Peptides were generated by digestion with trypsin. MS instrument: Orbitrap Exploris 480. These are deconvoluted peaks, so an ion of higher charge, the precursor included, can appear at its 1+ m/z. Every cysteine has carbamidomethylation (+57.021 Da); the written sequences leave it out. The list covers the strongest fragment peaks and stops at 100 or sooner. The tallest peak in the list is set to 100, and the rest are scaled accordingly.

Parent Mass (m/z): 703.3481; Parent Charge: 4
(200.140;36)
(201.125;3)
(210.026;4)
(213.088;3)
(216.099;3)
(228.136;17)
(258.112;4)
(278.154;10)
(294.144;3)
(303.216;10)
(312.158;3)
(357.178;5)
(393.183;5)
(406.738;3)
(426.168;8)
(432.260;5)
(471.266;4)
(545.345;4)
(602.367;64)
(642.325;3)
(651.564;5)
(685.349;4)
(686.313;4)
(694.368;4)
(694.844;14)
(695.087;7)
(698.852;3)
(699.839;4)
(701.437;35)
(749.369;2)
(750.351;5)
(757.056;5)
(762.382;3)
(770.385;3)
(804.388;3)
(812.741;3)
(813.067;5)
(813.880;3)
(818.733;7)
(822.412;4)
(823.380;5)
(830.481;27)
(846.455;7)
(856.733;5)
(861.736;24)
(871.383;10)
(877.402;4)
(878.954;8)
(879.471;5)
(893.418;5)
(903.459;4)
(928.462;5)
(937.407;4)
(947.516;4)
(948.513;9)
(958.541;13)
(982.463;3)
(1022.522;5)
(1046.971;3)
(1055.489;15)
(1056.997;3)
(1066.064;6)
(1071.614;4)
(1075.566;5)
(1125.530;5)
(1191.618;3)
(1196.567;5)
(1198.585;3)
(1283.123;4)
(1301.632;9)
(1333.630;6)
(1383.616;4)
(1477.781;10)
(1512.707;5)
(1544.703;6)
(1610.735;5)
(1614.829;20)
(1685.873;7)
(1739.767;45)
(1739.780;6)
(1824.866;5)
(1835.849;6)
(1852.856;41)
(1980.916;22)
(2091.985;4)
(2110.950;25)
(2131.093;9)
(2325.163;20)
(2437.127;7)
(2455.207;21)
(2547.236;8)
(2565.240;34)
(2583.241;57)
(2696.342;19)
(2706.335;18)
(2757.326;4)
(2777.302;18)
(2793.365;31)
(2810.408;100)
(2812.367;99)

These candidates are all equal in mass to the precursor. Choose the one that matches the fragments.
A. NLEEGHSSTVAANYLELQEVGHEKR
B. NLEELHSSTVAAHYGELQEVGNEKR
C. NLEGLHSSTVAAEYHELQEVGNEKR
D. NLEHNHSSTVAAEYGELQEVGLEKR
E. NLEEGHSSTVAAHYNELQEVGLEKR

NLEEGHSSTVAAHYNELQEVGLEKR (E). Matched b and y ions per candidate: 16 for A, 10 for B, 8 for C, 19 for D and 28 for E.

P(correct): 0.99
Marked peaks: 303.216: y2 | 432.260: y3 | 545.345: y4 | 602.367: y5 | 701.437: y6 | 830.481: y7 | 958.541: y8 | 1071.614: y9 | 1477.781: y12 | 1614.829: y13 | 1685.873: y14 | 878.954: y15++ | 1022.522: y18++ | 2131.093: y19 | 1066.064: y19++ | 2325.163: y21 | 818.733: y22+++ | 2583.241: y23 | 2696.342: y24 | 228.136: b2 | 357.178: b3 | 1125.530: b11 | 1196.567: b12 | 1333.630: b13 | 1610.735: b15 | 1739.767: b16 | 1852.856: b17 | 1980.916: b18 | 1055.489: b19++ | 406.738: y7-H2O++ | 471.266: y8-NH3++ | 2565.240: y23-H2O | 1283.123: y23-H2O++ | 937.407: b9-H2O | 1835.849: b17-NH3 | 982.463: b18-NH3++ | 2091.985: b19-H2O | 1046.971: b19-NH3++ | 200.140: a2 | 1824.866: a17 | 698.852: p-H2O++++ | 201.125: TV internal | 258.112: QE internal